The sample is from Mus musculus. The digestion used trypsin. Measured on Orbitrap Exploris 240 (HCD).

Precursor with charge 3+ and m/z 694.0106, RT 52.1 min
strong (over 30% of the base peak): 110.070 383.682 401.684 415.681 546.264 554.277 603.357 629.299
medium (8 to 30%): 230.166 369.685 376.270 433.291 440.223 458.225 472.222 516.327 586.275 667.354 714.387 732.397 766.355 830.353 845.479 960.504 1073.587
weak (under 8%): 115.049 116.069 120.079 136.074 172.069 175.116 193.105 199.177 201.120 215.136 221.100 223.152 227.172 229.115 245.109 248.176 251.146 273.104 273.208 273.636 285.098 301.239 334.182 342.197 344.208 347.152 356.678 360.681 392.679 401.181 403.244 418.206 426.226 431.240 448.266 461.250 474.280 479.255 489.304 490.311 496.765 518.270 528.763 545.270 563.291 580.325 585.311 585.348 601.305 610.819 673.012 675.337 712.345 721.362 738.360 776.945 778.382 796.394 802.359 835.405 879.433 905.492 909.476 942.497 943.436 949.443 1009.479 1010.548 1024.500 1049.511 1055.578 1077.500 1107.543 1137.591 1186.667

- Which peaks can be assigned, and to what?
  376.270 y1 +K[+229.1629], 433.291 y2 +G, 580.325 y3 +M[+15.9949], 667.354 y4 +S, 334.182 y4^2, 796.394 y5 +E, 909.476 y6 +L, 1024.500 y7 +D, 1137.591 y8 +L, 344.208 b1 +[+229.1629]-N, 431.240 b2 +S, 546.264 b3 +D, 830.353 b5 +M[+15.9949]H, 415.681 b5^2, 943.436 b6 +L, 472.222 b6^2, 528.763 b7^2 +L, 586.275 b8^2 +D, 516.327 y3-64, 603.357 y4-64, 732.397 y5-64, 778.382 y5-18, 845.479 y6-64, 960.504 y7-64, 1073.587 y8-64, 1186.667 y9-64, 629.299 b4-64, 766.355 b5-64, 879.433 b6-64, 1107.543 b8-64, 403.244 a2, 518.270 a3, 802.359 a5, 342.197 internal-LLD, 479.255 internal-HLLD, 110.070 immonium H, 230.166 intact tag

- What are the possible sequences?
  [+229.1629]-NSDM[+15.9949]HLLDLESM[+15.9949]GK[+229.1629] (confident, 99%)